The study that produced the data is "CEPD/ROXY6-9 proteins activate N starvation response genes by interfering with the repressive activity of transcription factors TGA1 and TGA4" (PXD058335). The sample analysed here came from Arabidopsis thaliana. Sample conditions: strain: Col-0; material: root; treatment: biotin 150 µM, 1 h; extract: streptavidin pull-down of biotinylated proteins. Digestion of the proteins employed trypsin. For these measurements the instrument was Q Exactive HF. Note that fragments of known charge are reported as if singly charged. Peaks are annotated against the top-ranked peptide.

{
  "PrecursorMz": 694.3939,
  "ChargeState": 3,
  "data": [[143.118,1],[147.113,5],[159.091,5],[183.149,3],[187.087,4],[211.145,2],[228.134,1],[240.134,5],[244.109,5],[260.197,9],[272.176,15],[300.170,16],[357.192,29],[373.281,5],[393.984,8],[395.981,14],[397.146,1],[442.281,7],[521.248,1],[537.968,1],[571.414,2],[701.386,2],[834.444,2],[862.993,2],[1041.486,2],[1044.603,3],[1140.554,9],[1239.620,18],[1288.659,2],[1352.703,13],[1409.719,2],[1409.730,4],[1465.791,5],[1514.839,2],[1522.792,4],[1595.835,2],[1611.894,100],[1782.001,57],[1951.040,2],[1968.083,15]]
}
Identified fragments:
y1 147.113
y2 260.197
y3 373.281
y5 571.414
y9 1044.603
y12^2 701.386
y13 1514.839
y14 1611.894
y15^2 862.993
y16 1782.001
y17 1968.083
b2 300.170
b3 357.192
y17-NH3 1951.040
a2 272.176
int(IP-CO) 183.149
int(IP) 211.145
int(WG) 244.109
Imm-W 159.091
Likeliest peptide: IWGIPLLEDDRSDVVLLK
Confidence in the match: 0.99
Monoisotopic mass: 2080.1568 Da; Precursor error: +1.5 ppm; Cleavages seen: 11 of 17; Residues the ladder does not order: L7-D9, D10-D13